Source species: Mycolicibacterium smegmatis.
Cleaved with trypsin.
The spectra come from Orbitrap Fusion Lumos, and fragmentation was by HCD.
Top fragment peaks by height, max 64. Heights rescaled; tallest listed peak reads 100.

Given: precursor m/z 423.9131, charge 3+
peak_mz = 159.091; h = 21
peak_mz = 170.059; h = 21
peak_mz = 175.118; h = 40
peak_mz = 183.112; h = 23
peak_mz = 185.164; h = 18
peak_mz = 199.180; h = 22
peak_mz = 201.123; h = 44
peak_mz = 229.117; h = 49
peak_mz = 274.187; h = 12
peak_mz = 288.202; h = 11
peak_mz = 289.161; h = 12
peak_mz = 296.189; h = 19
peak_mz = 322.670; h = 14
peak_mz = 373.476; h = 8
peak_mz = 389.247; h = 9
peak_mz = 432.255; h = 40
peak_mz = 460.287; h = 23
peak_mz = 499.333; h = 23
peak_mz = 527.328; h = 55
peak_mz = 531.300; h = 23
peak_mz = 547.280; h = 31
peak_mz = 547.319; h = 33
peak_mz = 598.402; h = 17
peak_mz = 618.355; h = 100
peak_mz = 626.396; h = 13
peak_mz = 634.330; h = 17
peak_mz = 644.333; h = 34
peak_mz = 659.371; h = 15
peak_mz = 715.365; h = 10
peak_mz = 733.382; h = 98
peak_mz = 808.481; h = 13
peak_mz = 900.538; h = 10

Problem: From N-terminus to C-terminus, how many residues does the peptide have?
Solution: Residues: 12.

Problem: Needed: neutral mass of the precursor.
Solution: First m/z − 1.00728, then × 3: 1268.717 Da.

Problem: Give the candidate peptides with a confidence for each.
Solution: RVLSAVPDSGLR (prob. 99%)

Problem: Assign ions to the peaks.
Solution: 175.12 [y1], 288.20 [y2], 322.67 [y6^2], 432.26 [y4], 499.33 [a5], 527.33 [b5], 547.28 [y5], 598.40 [a6], 626.40 [b6], 644.33 [y6]

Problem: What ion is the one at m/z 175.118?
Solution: It is y1 at m/z 175.118: the last residue (R), charge 1+.

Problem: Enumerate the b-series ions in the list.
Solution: b5 and b6.

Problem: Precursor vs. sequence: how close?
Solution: That is an error of -2.1 ppm, since the calculated m/z is 423.9140.